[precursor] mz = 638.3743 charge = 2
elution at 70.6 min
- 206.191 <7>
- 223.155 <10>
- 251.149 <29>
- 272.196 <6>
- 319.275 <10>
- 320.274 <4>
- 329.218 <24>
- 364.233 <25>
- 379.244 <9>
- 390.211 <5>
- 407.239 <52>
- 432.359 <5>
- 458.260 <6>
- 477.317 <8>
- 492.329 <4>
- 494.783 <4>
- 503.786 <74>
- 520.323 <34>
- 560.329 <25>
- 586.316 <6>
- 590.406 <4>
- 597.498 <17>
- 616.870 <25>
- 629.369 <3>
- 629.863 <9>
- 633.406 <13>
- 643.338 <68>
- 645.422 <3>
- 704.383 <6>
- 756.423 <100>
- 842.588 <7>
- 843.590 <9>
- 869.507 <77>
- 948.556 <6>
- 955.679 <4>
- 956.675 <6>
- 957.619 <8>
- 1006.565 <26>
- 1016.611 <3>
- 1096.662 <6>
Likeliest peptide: (carb)-ILHLLGKEGPR
Match probability: 90%
Alternative assignments: none in contention
Elemental formula: C57H98N18O15
Theoretical neutral mass: 1274.7459 Da
Error: -9.3 ppm
Intensity explained: 71%
Protein match: Coatomer subunit gamma-2 (COPG2, Q9UBF2)
Position in protein: 455-465
Protein's organism: Homo sapiens
Precursor neutral mass: 1274.734 Da
Stretches of unproven order: K7-R11
Fragment matches: 586.316 y5; 643.338 y6; 756.423 y7; 869.507 y8; 1006.565 y9; 503.786 y9^2; 560.329 y10^2; 407.239 b3; 520.323 b4; 633.406 b5; 494.783 y9-18^2; 379.244 a3; 629.369 precursor-18^2; 629.863 precursor-17^2; 251.149 internal LH

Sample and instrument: The sample was prepared from Homo sapiens. Experimental condition: strain: BT-474; material: cultured breast cancer cells; extract: full proteome, hydrophilic strong anion exchange fractionation; fraction: 9. Proteins were digested with trypsin. Fragmented using HCD.